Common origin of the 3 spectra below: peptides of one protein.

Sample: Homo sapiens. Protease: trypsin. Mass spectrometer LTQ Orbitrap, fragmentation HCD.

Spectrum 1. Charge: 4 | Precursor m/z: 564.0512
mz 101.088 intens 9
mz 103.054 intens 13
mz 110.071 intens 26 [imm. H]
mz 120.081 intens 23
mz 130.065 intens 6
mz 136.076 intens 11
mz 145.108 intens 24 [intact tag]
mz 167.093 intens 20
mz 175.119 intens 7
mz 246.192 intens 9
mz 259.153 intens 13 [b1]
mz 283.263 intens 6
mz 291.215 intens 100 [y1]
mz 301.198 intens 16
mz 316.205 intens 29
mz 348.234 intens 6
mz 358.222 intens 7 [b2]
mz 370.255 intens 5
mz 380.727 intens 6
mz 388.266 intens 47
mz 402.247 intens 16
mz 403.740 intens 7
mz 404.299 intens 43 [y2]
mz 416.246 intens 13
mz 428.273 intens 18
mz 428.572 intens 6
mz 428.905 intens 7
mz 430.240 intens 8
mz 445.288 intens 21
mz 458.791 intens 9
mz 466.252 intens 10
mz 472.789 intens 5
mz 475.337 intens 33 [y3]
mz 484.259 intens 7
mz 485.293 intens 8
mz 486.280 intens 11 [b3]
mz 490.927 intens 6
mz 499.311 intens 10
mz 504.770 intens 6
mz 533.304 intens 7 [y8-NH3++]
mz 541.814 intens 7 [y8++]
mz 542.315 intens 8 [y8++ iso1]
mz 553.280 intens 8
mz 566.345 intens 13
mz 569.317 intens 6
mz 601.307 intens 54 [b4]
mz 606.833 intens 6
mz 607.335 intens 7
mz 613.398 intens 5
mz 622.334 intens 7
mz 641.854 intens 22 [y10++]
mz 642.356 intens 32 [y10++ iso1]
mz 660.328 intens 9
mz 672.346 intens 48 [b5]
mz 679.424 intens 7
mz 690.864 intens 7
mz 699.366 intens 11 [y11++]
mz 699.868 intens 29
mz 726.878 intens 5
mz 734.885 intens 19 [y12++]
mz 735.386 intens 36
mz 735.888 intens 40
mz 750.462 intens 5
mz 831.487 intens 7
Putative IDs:
  [iTRAQ4plex]-NVQDAIADAEQRGEHALK[iTRAQ4plex]	99%

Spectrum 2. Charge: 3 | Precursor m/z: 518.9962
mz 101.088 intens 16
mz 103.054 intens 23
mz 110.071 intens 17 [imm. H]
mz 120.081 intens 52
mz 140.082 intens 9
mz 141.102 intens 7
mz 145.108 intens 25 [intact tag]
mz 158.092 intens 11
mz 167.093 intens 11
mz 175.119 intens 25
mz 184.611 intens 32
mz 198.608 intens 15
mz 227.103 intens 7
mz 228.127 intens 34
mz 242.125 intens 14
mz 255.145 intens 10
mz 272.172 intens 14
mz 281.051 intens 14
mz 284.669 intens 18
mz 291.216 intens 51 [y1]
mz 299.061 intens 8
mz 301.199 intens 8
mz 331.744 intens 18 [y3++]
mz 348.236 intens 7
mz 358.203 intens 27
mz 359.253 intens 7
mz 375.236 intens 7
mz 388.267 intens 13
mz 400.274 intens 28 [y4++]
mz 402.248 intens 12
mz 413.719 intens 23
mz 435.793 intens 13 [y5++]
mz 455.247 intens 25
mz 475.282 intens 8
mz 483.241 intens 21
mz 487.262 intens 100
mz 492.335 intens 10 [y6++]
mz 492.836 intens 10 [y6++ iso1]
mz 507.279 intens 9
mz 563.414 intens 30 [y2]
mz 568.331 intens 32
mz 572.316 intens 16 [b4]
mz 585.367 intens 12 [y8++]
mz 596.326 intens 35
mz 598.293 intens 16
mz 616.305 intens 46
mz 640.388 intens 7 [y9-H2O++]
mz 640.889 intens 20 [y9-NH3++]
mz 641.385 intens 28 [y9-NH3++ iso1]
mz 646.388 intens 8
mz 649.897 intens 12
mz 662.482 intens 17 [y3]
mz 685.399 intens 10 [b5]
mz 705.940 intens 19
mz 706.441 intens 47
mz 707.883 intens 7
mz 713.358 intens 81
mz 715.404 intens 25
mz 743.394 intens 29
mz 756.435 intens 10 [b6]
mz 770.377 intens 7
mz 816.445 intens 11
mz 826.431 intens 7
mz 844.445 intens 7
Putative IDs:
  [iTRAQ4plex]-LQGEIAHVK[iTRAQ4plex]K[iTRAQ4plex]	99%

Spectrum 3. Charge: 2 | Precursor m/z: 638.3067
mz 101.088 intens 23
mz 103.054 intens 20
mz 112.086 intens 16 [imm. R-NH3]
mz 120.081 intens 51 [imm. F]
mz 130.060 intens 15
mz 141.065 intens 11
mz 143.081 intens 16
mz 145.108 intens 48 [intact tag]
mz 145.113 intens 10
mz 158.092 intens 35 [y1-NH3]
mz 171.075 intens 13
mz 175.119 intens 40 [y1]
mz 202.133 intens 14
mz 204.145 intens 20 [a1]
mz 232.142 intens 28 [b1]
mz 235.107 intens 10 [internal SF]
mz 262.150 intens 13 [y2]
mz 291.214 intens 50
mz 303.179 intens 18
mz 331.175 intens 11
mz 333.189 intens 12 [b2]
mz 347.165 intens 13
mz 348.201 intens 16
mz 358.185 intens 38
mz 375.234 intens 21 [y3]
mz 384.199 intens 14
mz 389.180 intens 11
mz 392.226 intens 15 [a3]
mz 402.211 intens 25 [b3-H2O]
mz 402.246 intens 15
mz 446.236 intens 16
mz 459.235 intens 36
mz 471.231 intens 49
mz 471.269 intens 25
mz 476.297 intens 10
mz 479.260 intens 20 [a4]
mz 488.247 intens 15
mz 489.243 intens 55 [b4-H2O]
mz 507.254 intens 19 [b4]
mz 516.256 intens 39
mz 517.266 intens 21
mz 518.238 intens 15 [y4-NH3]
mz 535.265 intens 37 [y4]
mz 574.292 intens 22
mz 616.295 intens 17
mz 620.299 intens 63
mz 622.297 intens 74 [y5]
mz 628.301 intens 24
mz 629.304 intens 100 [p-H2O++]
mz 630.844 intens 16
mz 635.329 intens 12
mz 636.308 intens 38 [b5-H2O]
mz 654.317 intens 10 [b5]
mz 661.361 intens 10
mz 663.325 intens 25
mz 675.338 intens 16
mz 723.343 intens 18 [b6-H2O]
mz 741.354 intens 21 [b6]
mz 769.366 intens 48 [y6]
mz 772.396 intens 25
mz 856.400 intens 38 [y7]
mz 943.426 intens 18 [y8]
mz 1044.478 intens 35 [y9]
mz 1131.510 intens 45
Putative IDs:
  [iTRAQ4plex]-STSSFSC[Carbamidomethyl]LSR	99%

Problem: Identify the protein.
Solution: Keratin, type II cytoskeletal 2 epidermal (KRT2, P35908).

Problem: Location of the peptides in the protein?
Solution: STSSFSCLSR (36-45), LQGEIAHVKK (406-415), NVQDAIADAEQRGEHALK (419-436).

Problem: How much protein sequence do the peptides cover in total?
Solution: 6% (38 of 639 residues).